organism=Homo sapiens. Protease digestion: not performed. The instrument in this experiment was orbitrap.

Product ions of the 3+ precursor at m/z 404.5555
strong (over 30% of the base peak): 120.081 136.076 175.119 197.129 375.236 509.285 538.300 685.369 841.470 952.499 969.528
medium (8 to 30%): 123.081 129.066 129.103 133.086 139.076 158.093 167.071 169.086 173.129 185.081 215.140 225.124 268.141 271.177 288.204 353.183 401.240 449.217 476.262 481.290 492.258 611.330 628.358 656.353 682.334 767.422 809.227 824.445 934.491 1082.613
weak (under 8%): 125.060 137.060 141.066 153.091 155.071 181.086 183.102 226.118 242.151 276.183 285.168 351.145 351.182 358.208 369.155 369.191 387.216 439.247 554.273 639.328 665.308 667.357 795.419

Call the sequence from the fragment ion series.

Given a precursor m/z of 404.5555 and a charge of 3+, the neutral mass equals 1210.645 Da.

The y ladder begins at 19.018 (water plus a proton) and is read from the C-terminus:
y1 175.119: +156.101 = R
y2 288.204: +113.085 = L/I
y3 375.236: +87.032 = S
y4 538.300: +163.064 = Y
y5 685.369: +147.069 = F
y6 841.470: +156.101 = R
y7 969.528: +128.058 = Q
y8 1082.613: +113.085 = L/I
Gap between the last y ion and the whole peptide (MH+): 129.04 = E

It matches ELQRFYSLR, which is 1210.646 Da by calculation. Note that the steps do not separate L from I.

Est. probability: 99%
Matched peaks: 175.119 = y1, 288.204 = y2, 375.236 = y3, 538.300 = y4, 685.369 = y5, 841.470 = y6, 969.528 = y7, 1082.613 = y8, 158.093 = y1-NH3, 271.177 = y2-NH3, 358.208 = y3-NH3, 667.357 = y5-H2O, 824.445 = y6-NH3, 952.499 = y7-NH3, 476.262 = y7-H2O^2, 225.124 = b2-H2O, 353.183 = b3-H2O, 509.285 = b4-H2O, 656.353 = b5-H2O, 215.140 = a2, 242.151 = int. LQ, 285.168 = int. QR, 554.273 = int. RFYS, 120.081 = F immonium, 136.076 = Y immonium